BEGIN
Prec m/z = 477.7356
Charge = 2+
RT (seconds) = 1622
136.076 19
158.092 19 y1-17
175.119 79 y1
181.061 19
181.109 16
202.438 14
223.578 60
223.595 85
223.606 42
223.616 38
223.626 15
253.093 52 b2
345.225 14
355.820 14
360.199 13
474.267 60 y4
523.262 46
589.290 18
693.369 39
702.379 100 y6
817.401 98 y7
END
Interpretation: HDVEVAER (0.99)
Molecular formula: C39H63N13O15
Calculated monoisotopic mass: 953.4567 Da
Precursor mass error: -0.0 ppm
Explained intensity: 47%
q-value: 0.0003
Source protein: Aquaporin PIP2-3 (KK1_019097, A0A151TBS6)
Protein positions: 4-11
Residues whose order the peaks leave open: V3-E4, V5-E7

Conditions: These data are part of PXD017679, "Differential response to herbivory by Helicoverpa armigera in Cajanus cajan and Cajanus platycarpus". The material is from Cajanus cajan. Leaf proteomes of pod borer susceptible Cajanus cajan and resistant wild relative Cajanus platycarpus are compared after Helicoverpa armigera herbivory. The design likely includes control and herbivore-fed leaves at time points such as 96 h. Proteins were cut into peptides with trypsin. The instrument in this experiment was Q Exactive HF.